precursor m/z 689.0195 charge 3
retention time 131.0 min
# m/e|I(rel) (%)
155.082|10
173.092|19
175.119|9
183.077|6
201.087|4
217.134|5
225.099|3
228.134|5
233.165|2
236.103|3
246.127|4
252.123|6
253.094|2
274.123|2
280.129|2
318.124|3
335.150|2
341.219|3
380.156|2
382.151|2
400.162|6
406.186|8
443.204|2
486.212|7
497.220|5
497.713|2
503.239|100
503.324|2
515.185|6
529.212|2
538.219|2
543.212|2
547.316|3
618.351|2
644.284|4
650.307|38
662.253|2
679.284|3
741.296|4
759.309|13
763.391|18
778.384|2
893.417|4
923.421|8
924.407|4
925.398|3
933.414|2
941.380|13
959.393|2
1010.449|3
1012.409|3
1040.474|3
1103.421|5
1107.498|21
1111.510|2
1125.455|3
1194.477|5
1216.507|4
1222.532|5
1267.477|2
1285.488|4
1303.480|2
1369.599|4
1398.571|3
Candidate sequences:
  GAVIVLGAGDTAFDC(+57.02)ATSALR, 90%
Chemical formula: C88H145N25O30S
Monoisotopic mass: 2064.0310 Da
Intensity explained: 8%
Backbone bonds with an ion: 9 of 20
Species: Rattus norvegicus
Neutral mass: 2064.037 Da
Ion assignments:
- y1 +R, 175.119
- y5, 547.316
- y6 +A, 618.351
- y7 +C(+57.02), 778.384
- y8 +D, 893.417
- y9 +F, 1040.474
- y10 +A, 1111.510
- b3 +GAV, 228.134
- b4 +I, 341.219

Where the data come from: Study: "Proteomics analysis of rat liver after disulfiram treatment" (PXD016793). Source organism: Rattus norvegicus. Sample conditions: strain: Sprague-Dawley; material: liver; treatment: none (standard diet alone); dose: 0 mg/kg body weight; medium: standard diet; time: 12 weeks. Cleaved with trypsin. Fragment spectra were generated by HCD and measured on Q Exactive.